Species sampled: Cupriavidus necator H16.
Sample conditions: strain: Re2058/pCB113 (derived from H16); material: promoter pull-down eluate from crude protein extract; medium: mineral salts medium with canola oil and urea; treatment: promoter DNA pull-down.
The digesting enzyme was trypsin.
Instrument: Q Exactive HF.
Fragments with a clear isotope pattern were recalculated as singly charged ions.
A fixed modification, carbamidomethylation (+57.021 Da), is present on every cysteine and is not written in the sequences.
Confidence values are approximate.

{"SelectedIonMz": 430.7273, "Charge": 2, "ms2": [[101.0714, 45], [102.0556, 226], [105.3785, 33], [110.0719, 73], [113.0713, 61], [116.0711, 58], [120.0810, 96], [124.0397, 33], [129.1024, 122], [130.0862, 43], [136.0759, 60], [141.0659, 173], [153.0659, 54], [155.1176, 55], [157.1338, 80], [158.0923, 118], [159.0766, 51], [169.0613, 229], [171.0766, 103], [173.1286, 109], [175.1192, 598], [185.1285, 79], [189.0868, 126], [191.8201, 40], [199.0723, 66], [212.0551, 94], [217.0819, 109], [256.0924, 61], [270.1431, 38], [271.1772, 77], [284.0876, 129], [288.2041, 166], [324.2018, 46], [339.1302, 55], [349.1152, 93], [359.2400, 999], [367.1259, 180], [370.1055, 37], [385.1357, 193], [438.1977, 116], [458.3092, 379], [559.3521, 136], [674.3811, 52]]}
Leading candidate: EGDTVALR
Est. probability: 0.99
PTMs: none | Formula: C35H61N11O14 | Calculated monoisotopic mass: 859.4399 Da | Mass error: +0.1 ppm | Intensity explained: 67% | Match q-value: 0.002 | Organism: Cupriavidus necator
Ion assignments:
mz,ion
359.2400,y3
175.1192,y1
458.3092,y4
169.0613,b2-18
102.0556,a1
385.1357,b4-18
288.2041,y2
559.3521,y5
284.0876,b3-18
189.0868,internal DT-28
158.0923,y1-17
217.0819,internal DT
157.1338,internal AL-28
185.1285,internal AL
271.1772,y2-17
199.0723,internal DT-18
674.3811,y6
159.0766,a2